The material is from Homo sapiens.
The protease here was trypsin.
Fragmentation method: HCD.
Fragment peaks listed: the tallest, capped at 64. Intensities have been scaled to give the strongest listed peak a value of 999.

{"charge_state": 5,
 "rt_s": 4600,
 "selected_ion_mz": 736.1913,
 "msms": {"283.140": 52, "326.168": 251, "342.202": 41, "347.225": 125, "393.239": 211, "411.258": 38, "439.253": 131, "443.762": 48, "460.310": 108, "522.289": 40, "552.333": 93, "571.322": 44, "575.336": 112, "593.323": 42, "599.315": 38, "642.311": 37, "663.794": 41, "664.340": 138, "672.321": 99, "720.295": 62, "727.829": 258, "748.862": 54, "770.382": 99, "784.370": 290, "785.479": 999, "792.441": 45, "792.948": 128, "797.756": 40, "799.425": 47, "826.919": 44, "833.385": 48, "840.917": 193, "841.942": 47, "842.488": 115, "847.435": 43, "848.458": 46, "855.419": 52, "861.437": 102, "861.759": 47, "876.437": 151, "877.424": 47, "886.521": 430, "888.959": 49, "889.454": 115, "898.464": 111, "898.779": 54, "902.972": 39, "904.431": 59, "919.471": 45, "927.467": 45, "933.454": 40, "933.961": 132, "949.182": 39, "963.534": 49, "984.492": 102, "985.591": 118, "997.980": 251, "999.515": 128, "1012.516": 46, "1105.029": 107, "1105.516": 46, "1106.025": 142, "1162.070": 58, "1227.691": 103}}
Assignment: ASDGKTC(cam)LALDGHQLLAGGEVDLKNQVTPLDILSK, 99%
Elemental formula: C158H266N44O54S | Calculated mass: 3675.9142 Da | Precursor mass error: +1.6 ppm | Bond coverage: 20 of 34 | Organism: Homo sapiens | Observed mass: 3675.920 Da | Order taken from the database: A1-C7, L10-H13, L23-K24, P29-L30, L33-K35
Interpreted peaks: y(7) at 785.479, y(8) at 886.521, b(15)++ at 784.370, b(14)++ at 727.829, int. PLD at 326.168, b(20)++ at 997.980, y(7)++ at 393.239, b(16)++ at 840.917, b(17)++ at 876.437, int. PLDI at 439.253, y(3) at 347.225, y(9) at 985.591, y(5) at 575.336, y(4) at 460.310, b(22)++ at 1105.029, y(11) at 1227.691, int. PLDIL at 552.333, b(7) at 720.295, b(9) at 904.431, b(25)+++ at 855.419, y(18)++ at 963.534, b(8) at 833.385, y(8)++ at 443.762, y(14)++ at 792.441, b(13)++ at 663.794, int. LDI at 342.202, b(19)++ at 933.454, int. VTPL at 411.258